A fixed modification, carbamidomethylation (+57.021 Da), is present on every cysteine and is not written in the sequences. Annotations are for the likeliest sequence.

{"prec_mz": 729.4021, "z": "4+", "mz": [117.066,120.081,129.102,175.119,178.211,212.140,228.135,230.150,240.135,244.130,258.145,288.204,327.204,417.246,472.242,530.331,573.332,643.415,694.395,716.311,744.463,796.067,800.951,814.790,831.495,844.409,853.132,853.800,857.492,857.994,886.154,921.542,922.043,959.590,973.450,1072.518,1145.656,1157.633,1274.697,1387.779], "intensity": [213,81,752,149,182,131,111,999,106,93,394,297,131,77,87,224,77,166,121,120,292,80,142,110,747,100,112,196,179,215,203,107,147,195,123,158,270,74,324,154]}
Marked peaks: none made
Assignment: no reliable match

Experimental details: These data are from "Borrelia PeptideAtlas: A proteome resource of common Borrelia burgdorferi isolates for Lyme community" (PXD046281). The sample analysed here came from Borreliella burgdorferi. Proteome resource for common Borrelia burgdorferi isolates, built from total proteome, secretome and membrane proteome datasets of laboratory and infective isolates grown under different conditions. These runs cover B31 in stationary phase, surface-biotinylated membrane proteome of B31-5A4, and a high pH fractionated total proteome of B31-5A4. Experimental condition: run type: fraction series; strain: B31-5A4; extract: total proteome, high pH reversed-phase fractionation; fraction: fraction 14.